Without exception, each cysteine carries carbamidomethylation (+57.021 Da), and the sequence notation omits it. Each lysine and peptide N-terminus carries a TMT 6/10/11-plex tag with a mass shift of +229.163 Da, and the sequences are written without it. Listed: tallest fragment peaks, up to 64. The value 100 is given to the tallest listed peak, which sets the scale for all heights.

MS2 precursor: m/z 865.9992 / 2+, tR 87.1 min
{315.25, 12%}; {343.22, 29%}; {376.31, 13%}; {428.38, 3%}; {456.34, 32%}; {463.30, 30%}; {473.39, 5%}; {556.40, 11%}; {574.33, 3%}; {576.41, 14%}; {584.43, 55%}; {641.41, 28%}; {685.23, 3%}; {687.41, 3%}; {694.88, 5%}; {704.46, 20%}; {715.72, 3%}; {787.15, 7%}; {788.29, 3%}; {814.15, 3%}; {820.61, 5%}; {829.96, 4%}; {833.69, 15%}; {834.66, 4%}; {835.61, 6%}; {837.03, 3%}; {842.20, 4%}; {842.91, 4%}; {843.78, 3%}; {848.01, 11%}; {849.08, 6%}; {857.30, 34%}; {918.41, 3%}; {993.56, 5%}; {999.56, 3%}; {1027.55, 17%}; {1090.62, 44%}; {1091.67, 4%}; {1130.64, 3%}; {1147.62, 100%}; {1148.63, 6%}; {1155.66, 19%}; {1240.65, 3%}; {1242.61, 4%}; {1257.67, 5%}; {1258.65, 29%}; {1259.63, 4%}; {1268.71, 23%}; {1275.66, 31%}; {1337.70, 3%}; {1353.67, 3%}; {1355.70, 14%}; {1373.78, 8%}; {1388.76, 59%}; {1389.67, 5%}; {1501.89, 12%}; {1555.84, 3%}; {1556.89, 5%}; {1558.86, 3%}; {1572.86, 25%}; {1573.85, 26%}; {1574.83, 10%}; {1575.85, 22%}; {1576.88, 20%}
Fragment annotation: 376.31 = y1 | 463.30 = y2 | 576.41 = y3 | 704.46 = y4 | 833.69 = y5 | 993.56 = y6 | 1090.62 = y7 | 1147.62 = y8 | 574.33 = y8(2+) | 1275.66 = y9 | 1388.76 = y10 | 694.88 = y10(2+) | 343.22 = b1 | 456.34 = b2 | 584.43 = b3 | 641.41 = b4 | 1027.55 = b7 | 1155.66 = b8 | 1268.71 = b9 | 1355.70 = b10 | 687.41 = y4-NH3 | 1130.64 = y8-NH3 | 1257.67 = y9-H2O | 1258.65 = y9-NH3 | 1337.70 = b10-H2O | 315.25 = a1 | 428.38 = a2 | 556.40 = a3 | 999.56 = a7 | 1240.65 = a9 | 857.30 = precursor-H2O(2+) | 834.66 = y5 isotope | 1091.67 = y7 isotope | 1148.63 = y8 isotope | 1259.63 = y9-NH3 isotope | 1389.67 = y10 isotope
Candidates, best first:
  ILQGPCEQISK, probability 99%
Modifications: only the fixed ones
Formula: C70[13C]8H133N17[15N]2O22S
Calculated monoisotopic mass: 1729.9802 Da
Mass error: +2.1 ppm
Explained intensity: 76%
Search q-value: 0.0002
Source protein: Ras association domain-containing protein 2 (RASSF2, P50749)
Position in protein: 246-256
Species: Homo sapiens
Measured neutral mass: 1729.984 Da

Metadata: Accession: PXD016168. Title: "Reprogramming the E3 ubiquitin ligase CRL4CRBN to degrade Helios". Species: Homo sapiens. Conditions of this sample: run type: fraction series; strain: Jurkat; material: cells; health: T-cell acute lymphoblastic leukemia cell line; time: 4 hours; tmt channels: vehicle (DMSO) x3, ALV1 1 µM, ALV2 1 µM; fraction: 9. The protein sample was treated with trypsin for digestion. Acquisition: CID on Orbitrap Fusion Lumos. MS2 resolution: low (0.5 m/z tolerance).